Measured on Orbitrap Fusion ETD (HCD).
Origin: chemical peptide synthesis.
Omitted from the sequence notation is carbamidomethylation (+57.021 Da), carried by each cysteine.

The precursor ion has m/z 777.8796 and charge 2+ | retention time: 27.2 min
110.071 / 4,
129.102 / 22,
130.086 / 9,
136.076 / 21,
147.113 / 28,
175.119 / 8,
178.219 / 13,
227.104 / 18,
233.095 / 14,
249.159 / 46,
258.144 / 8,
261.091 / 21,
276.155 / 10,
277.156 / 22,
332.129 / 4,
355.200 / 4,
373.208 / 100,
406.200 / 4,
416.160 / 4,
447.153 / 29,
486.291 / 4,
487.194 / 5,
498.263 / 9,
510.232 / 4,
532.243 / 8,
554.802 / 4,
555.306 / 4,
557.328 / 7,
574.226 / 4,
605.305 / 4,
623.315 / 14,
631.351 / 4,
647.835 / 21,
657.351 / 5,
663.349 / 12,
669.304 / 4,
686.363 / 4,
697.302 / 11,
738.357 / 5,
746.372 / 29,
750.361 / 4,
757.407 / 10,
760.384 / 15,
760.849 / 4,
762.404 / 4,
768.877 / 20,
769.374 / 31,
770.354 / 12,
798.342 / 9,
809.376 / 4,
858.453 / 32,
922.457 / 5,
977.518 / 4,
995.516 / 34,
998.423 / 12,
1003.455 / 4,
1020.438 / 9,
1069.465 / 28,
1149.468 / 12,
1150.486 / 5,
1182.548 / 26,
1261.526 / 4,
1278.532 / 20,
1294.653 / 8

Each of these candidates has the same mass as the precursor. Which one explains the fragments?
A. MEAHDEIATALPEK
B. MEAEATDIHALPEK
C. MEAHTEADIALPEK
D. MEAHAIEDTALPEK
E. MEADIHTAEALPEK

The peptide is MEADIHTAEALPEK (E). Matches (b and y ions) = 12 for A, 12 for B, 12 for C, 12 for D and 21 for E.

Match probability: 99%
Peak labels:
  373.208 y3
  995.516 y9
  858.453 y8
  769.374 p-17(2+)
  447.153 b4
  1069.465 b10
  147.113 y1
  1182.548 b11
  129.102 y1-18
  647.835 y12(2+)
  261.091 b2
  768.877 p-18(2+)
  227.104 internal PE
  233.095 a2
  998.423 b9
  770.354 a7
  697.302 b6
  276.155 y2
  757.407 y7
  498.263 y9(2+)
  130.086 y1-17
  798.342 b7
  1294.653 y12
  258.144 y2-18
  557.328 y5
  686.363 y6
  486.291 y4
  355.200 y3-18
  332.129 b3
  555.306 y10(2+) isotope
  669.304 a6
  110.071 Imm-H
  554.802 y10(2+)
  977.518 y9-18